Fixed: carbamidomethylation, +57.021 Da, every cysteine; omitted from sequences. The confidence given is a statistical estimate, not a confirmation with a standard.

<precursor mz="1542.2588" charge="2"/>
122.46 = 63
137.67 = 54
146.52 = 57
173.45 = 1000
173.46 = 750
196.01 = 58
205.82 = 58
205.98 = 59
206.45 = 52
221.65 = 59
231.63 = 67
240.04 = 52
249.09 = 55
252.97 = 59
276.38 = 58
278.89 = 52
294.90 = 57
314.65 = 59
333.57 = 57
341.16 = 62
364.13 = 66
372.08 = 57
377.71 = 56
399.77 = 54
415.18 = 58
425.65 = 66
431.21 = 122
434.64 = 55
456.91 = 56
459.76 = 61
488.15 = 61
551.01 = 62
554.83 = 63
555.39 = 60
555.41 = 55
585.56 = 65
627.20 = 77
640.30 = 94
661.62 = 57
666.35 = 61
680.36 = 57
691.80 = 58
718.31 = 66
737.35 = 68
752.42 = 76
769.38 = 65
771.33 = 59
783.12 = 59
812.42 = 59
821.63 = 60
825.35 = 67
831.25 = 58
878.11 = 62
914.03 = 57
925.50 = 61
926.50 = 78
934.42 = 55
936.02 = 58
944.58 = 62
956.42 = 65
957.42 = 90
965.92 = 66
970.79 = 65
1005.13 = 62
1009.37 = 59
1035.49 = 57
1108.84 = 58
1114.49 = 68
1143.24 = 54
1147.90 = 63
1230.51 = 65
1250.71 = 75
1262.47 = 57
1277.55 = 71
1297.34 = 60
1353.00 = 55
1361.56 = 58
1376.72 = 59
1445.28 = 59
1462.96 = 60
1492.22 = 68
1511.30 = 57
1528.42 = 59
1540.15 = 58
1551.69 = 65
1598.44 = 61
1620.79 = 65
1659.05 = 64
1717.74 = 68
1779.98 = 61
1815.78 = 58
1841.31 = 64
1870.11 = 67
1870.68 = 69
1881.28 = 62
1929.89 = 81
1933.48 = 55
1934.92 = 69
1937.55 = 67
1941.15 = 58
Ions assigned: 640.30: y5, 771.33: y6, 956.42: y8, 1114.49: y10, 431.21: b4, 812.42: b8-H2O, 925.50: b9-H2O
Possible peptides:
#1 SLTEINATINVIVQNIMDASGQMSENYK | 0.60

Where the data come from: The study's record names Sulfurospirillum multivorans and Sulfurospirillum cavolei NBRC 109482. Experimental condition: material: cells; extract: crude extract, short SDS gel cleanup. Protein digestion was performed with trypsin. Mass spectrometer Orbitrap Fusion, fragmentation HCD.